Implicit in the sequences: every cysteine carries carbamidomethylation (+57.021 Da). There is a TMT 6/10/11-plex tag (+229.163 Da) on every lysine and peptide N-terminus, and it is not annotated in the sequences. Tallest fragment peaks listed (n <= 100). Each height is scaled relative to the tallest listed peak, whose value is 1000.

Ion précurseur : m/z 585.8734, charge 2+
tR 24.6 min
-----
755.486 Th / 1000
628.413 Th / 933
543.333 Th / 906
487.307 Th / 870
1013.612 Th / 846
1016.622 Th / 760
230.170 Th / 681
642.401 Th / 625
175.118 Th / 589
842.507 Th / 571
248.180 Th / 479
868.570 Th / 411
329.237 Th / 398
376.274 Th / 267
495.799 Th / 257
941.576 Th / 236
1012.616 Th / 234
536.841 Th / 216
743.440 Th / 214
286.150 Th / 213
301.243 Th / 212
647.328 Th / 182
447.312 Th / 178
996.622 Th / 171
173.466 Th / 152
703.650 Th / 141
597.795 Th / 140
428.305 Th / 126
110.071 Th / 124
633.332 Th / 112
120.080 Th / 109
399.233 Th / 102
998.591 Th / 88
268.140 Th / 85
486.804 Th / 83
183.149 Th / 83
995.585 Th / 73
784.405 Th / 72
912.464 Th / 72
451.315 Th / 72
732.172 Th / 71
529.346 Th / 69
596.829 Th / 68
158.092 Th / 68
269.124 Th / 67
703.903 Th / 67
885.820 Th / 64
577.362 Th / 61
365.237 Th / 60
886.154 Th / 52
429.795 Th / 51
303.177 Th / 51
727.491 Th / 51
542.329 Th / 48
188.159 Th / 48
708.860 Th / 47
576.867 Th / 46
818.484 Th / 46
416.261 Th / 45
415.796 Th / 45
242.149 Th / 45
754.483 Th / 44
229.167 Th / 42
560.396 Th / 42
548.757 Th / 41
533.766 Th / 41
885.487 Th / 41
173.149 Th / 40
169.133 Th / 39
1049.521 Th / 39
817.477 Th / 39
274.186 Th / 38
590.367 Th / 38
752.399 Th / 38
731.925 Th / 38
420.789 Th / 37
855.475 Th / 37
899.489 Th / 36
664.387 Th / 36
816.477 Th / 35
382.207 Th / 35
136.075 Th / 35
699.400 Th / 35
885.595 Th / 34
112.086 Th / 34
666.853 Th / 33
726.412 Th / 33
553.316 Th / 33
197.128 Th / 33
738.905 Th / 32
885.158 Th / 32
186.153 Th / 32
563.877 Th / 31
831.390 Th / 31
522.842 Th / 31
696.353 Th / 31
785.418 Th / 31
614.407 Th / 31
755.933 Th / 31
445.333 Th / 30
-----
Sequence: VVDVLIQR 99%
PTMs: only the fixed ones | Elemental formula: C50[13C]4H96N13[15N]O14 | Calculated mass: 1169.7335 Da | Bonds covered: 7 of 7 | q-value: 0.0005 | Protein: Geranylgeranyl pyrophosphate synthetase (GGPP synthetase)-like protein (CTHT_0051360, G0SDD1) | Protein positions: 393-400 | Taxon: Chaetomium thermophilum | Residues whose order the peaks leave open: none
Assigned peaks:
mz,ion
112.086,Imm-R-NH3
158.092,y1-NH3+
175.118,y1+
230.170,intact tag
242.149,int IQ
286.150,y2-NH3+
301.243,a1+
303.177,y2+
329.237,b1+
399.233,y3-NH3+
416.261,y3+
428.305,b2+
529.346,y4+
543.333,b3+
576.867,p-H2O++
577.362,p-NH3++
614.407,a4+
628.413,y5+
642.401,b4+
726.412,y6-NH3+
727.491,a5+
743.440,y6+
755.486,b5+
842.507,y7+
868.570,b6+
996.622,b7+

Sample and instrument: The material is from Thermochaetoides thermophila. Recorded for this sample: strain: CGMCC 3.17990; material: mycelium; medium: CCM medium; time: 3 days growth; temperature: 30, 50 and 55 °C mixed in one TMT set; fraction: 16. The digest was prepared with trypsin. Tandem mass spectra were obtained on Q Exactive Plus by means of HCD fragmentation.